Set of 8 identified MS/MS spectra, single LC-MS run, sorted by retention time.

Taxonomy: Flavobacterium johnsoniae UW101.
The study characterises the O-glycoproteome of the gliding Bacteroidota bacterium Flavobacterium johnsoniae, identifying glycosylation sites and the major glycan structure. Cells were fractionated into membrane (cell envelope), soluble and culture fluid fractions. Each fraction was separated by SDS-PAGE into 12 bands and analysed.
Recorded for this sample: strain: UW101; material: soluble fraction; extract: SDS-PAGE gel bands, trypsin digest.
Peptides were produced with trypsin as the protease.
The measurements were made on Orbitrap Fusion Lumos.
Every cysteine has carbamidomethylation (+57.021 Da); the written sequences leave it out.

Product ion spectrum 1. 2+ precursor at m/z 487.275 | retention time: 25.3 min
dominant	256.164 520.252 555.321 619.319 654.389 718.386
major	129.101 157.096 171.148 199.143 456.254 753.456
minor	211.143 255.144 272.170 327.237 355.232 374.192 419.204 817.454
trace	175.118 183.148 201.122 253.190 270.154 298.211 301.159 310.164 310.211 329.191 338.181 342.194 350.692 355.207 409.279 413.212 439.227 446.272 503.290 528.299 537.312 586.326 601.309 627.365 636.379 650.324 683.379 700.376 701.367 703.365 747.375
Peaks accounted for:
619.319  y5
654.389  y6-CH4SO
555.321  y5-CH4SO
718.386  y6
256.164  b3
520.252  y4
171.148  internal VV-CO
129.101  a2
157.096  b2
753.456  y7-CH4SO
456.254  y4-CH4SO
199.143  internal VV
817.454  y7
272.170  y2
355.232  b4
255.144  y2-NH3
419.204  y3
327.237  a4
355.207  y3-CH4SO
175.118  y1
601.309  y5-H2O
350.692  y6-H2O++
310.164  y5++
201.122  internal VT
700.376  y6-H2O
298.211  internal VVV
301.159  y5-H2O++
701.367  y6-NH3
Assignment: GVVVVTM[+15.9949]PR 99%

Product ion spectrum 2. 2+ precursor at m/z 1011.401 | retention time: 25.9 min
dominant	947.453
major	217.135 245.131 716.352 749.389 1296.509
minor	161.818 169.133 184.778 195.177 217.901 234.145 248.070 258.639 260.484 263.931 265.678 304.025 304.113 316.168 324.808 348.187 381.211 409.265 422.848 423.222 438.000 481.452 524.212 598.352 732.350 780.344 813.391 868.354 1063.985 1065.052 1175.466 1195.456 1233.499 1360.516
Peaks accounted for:
217.135  a2
245.131  b2
1296.509  y12-CH4SO
716.352  y7-CH4SO
348.187  y3
234.145  y2
1360.516  y12
316.168  b3
Assignment: LMASCVTGCM[+15.9949]DGM[+15.9949]EVNSK 90%

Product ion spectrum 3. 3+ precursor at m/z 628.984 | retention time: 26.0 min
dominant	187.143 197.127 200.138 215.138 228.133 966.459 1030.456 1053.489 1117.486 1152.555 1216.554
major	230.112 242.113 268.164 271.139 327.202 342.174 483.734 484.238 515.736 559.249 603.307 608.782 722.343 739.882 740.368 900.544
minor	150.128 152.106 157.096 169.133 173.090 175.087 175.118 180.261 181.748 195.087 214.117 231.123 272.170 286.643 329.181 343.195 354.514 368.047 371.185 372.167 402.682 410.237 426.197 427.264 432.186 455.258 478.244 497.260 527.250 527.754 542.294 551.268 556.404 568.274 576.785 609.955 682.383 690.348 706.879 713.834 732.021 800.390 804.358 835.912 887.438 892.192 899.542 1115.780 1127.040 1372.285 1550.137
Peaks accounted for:
1053.489  y10-CH4SO
1030.456  y9
187.143  a2
1117.486  y10
1152.555  y11-CH4SO
966.459  y9-CH4SO
197.127  b2-H2O
1216.554  y11
228.133  internal AGV
215.138  b2
327.202  internal VNI
608.782  y11++
271.139  internal GVN
268.164  b3-H2O
559.249  y10++
740.368  y7-CH4SO
603.307  y6-CH4SO
230.112  internal TAG
515.736  y9++
342.174  internal AGVN
484.238  y9-CH4SO++ isotope
722.343  y13++
483.734  y9-CH4SO++
690.348  y13-CH4SO++
343.195  b4
804.358  y7
527.754  y10-CH4SO++ isotope
835.912  y16++
576.785  y11-CH4SO++
800.390  y15++
329.181  internal TAGV
713.834  y13-NH3++
527.250  y10-CH4SO++
402.682  y7++
Assignment: LTAGVNIVSPEHGQTSM[+15.9949]K 90%

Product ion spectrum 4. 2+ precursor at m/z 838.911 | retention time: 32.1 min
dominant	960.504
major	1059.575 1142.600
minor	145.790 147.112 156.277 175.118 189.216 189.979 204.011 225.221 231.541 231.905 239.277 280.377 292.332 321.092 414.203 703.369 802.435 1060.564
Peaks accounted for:
960.504  y9
1059.575  y10
175.118  y1
703.369  y6
802.435  y7
Assignment: GDLANM[+15.9949]VGTVNETLAR 90%

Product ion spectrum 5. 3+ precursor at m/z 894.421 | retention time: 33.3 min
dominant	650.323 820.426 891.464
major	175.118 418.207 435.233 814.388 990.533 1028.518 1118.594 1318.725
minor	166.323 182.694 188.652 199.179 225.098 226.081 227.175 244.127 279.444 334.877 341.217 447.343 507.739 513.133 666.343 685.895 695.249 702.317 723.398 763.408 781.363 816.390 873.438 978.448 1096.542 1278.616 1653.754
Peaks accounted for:
891.464  y9
820.426  y8
650.323  y6
990.533  y10
814.388  b8
175.118  y1
418.207  y3-NH3
435.233  y3
1118.594  y11
1028.518  b10
341.217  internal VAGL
1278.616  y12
1653.754  y15
702.317  b13++
763.408  y7
Assignment: KVDEDGGITLTNCCQVAGLGGTPYR 90%

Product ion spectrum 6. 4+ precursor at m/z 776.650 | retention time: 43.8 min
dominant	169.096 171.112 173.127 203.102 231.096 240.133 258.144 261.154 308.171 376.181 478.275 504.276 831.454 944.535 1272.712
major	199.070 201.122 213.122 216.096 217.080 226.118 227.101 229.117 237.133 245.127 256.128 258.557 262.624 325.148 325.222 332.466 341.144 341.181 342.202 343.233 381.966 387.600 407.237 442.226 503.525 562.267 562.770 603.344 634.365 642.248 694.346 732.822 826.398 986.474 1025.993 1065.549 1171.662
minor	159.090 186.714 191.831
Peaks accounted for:
171.112  b2
504.276  y4
261.154  y2
240.133  b3-H2O
258.144  b3
831.454  y7
944.535  y8
1272.712  y11
376.181  y3
341.144  internal PEN
603.344  y5
642.248  internal PENWD
1171.662  y10
1065.549  y18++
342.202  internal LLD
159.090  imm(W)
Assignment: LGSITEFPENWDKNTVTNLLDLVKDNK 90%

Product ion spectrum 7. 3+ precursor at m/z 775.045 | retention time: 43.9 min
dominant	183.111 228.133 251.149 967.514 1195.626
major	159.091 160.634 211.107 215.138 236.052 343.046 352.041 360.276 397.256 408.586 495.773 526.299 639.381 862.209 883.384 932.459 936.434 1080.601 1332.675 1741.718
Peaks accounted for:
228.133  b2
1195.626  y10
967.514  y8
251.149  internal HI
1080.601  y9
159.091  imm(W)
1332.675  y11
526.299  y4
397.256  y3
211.107  b2-NH3
639.381  y5
Assignment: LNFSWDEVHDIAEQLEHIK 90%

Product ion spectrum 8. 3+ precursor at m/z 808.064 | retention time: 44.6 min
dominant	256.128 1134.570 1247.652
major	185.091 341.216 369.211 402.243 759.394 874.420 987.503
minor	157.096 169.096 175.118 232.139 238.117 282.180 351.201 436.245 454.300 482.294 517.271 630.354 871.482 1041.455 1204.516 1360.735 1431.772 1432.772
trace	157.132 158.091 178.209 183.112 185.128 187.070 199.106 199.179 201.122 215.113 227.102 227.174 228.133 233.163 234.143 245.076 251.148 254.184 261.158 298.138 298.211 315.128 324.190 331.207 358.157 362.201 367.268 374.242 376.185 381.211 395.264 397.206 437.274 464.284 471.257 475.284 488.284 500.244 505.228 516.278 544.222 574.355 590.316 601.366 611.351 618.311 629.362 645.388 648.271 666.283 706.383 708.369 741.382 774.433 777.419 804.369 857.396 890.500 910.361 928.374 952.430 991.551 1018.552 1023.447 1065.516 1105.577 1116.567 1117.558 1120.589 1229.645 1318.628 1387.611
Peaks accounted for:
871.482  y9
1041.455  b9
1204.516  b10
436.245  y9++
1023.447  b9-H2O
362.201  y4
928.374  b8
475.284  y5
645.388  y7
910.361  b8-H2O
1105.577  y11
774.433  y8
234.143  y2
648.271  b6-H2O
574.355  y6
1387.611  b12-NH3
187.070  b2
666.283  b6
1018.552  y10
Assignment: EGENVHFDLYISFPEAVLGASK 90%
Likely interfering peptide: SPAIIFIDEIDAVGR/2 at m/z 808.43, with y1 175.118, b2 185.091, y2 232.139, b3 256.128, y3 331.207, b4 369.211, y4 402.243, b5 482.294, y5 517.271, b6 629.362, y6 630.354, y7 759.394, y8 874.420, y9 987.503, y10 1134.570, y11 1247.652, y12 1360.735, y13 1431.772